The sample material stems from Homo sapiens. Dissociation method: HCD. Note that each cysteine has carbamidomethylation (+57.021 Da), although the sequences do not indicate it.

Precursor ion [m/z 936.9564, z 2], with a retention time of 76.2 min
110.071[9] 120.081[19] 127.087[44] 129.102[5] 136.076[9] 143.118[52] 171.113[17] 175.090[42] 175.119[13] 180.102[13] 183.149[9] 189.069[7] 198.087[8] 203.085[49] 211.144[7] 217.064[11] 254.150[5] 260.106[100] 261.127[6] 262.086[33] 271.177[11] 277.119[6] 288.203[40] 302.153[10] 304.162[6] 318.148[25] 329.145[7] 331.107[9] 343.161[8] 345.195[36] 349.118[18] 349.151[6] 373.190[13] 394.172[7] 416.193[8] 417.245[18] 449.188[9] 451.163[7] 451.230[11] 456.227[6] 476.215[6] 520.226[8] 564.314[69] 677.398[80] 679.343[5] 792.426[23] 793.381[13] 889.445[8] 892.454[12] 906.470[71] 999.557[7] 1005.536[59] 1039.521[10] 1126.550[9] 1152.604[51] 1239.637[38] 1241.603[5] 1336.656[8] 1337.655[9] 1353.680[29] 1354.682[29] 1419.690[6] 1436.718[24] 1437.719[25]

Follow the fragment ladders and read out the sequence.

The precursor ion at m/z 936.9564 carries charge 2+, so its neutral mass is 1871.898 Da.

Reading from the C-terminal end, the y series starts at water plus a proton (19.018):
y2 288.203: +269.185 = a gap (could be L/I + R, in either order)
y3 417.245: +129.042 = E
y4 564.314: +147.069 = F
y5 677.398: +113.084 = L/I
y6 792.426: +115.028 = D
y7 906.470: +114.044 = N
y8 1005.536: +99.066 = V
y9 1152.604: +147.068 = F
y10 1239.637: +87.033 = S
y11 1353.680: +114.043 = N
MH+ exceeds the last y ion by 519.23, corresponding to a gap (residues unknown)

We read the b series from the N-terminus, starting from a proton (1.007):
b2 203.085: +202.078 = a gap (could be A + M, or D + S, or T + T, in either order)
b3 260.106: +57.021 = G
b4 373.190: +113.084 = L/I
b5 520.226: +147.036 = M(+15.99)

That gives (202.078 Da)GLM[Oxidation]NSFVNDLFE(269.185 Da); these steps do not settle the rest. L is written for L/I.

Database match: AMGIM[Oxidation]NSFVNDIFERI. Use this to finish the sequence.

202.078 Da is AM, whose residues add up to 202.078.
269.185 Da is RI, whose residues add up to 269.185.
Whole peptide: calculated 1871.891 Da, measured 1871.898.

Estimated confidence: 0.99
Fragment ions: [(120.081, "imm. F"), (143.118, "internal-GI-CO"), (171.113, "internal-GI"), (175.090, "a2"), (189.069, "internal-MG"), (203.085, "b2"), (260.106, "b3"), (261.127, "internal-IM[Oxidation]"), (262.086, "internal-M[Oxidation]N"), (271.177, "y2-NH3"), (277.119, "internal-FE"), (288.203, "y2"), (302.153, "internal-MGI"), (318.148, "internal-GIM[Oxidation]"), (329.145, "internal-VND"), (331.107, "internal-M[Oxidation]NS-H2O"), (343.161, "internal-NDI"), (345.195, "a4"), (349.118, "internal-M[Oxidation]NS"), (349.151, "internal-NSF"), (373.190, "b4"), (417.245, "y3"), (449.188, "internal-MGIM[Oxidation]"), (456.227, "b5-CH4SO"), (476.215, "internal-FVND"), (520.226, "b5"), (564.314, "y4"), (677.398, "y5"), (792.426, "y6"), (889.445, "y7-NH3"), (906.470, "y7"), (1005.536, "y8"), (1152.604, "y9"), (1239.637, "y10"), (1336.656, "y11-NH3"), (1337.655, "y11-NH3 13C"), (1353.680, "y11"), (1354.682, "y11 13C"), (1436.718, "y12-CH4SO"), (1437.719, "y12-CH4SO 13C")]